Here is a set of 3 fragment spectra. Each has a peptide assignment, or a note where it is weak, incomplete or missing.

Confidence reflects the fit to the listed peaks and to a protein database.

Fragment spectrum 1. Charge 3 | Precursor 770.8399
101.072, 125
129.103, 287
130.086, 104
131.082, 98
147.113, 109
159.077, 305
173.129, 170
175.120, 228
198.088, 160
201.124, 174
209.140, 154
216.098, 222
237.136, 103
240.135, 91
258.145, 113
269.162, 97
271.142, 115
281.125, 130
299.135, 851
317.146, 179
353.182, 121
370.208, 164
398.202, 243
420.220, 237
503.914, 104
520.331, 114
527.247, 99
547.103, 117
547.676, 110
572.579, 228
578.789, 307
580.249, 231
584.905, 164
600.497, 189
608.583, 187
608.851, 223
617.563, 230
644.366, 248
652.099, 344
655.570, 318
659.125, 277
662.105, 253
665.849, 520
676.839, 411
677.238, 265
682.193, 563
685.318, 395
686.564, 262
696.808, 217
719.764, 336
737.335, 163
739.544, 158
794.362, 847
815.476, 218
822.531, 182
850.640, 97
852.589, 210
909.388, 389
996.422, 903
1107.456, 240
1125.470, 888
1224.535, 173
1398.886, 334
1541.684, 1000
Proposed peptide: no peptide assigned

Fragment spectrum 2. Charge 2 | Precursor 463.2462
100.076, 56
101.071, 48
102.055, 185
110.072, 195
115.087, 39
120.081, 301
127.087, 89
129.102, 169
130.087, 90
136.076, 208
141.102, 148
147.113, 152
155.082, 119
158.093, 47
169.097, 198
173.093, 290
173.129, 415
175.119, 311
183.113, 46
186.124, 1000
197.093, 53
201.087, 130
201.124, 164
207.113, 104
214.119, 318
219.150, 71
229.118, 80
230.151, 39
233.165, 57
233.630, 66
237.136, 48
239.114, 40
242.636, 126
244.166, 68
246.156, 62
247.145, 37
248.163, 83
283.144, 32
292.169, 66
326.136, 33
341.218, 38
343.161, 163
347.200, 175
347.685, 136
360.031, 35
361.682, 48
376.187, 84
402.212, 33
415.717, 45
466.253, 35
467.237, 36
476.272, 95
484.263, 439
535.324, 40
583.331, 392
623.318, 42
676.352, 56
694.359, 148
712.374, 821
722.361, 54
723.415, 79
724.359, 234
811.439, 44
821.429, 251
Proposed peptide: unassigned

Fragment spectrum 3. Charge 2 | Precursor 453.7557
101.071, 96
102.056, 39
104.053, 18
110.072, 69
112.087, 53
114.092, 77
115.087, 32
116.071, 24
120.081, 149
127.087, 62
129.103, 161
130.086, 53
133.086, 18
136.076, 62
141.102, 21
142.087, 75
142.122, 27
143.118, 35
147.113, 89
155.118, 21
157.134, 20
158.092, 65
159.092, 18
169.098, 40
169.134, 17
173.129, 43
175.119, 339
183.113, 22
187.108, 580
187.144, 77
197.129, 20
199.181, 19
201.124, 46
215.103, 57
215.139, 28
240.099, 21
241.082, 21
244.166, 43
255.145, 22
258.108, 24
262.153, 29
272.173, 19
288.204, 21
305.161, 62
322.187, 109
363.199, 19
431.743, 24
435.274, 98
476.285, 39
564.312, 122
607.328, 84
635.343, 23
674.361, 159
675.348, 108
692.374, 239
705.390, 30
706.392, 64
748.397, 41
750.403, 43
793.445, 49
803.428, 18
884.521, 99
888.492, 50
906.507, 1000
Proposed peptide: unidentified

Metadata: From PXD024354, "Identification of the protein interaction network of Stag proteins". Biological source: Homo sapiens. The study maps chromatin-bound STAG1 (SA1) interaction partners in HCT116 cells with and without acute auxin-induced RAD21 (cohesin) degradation. SA1 immunoprecipitations from untreated, auxin-treated, control siRNA and SA1 siRNA cells, plus IgG mock pulldowns, were compared by label-free quantification in three biological replicates. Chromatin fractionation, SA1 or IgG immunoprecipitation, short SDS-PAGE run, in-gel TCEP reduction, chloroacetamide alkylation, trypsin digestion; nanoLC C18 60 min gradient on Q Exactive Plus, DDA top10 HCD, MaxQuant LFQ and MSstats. Proteolysis was carried out with trypsin. The peak lists were processed by MaxQuant, which moves fragments of known charge to their 1+ m/z.